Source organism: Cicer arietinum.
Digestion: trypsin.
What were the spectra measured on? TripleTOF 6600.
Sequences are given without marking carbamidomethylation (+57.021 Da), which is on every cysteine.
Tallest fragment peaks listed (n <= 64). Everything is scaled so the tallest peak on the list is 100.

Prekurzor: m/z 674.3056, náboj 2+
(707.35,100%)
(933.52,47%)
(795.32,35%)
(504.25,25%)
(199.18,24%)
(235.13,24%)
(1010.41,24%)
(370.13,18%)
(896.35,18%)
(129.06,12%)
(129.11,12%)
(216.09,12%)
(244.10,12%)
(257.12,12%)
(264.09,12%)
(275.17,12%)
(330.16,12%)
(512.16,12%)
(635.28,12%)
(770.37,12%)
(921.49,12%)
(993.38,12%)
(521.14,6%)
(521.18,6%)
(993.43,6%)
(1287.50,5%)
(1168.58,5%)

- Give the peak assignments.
  y6 (795.32); y8 (1010.41); y7 (896.35); y2 (275.17); y5 (635.28); y8-NH3 (993.38)

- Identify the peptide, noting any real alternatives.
  (-17.03)-QIINTCMNDQK (0.99)

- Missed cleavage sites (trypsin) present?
  No missed sites.

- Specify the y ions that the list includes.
  y2, y5, y6, y7 and y8.

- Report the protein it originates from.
  Elongation factor 2 (LOC101493895, A0A1S2XIS4), residues 281 to 291; it is shared, with other genes numbering 2.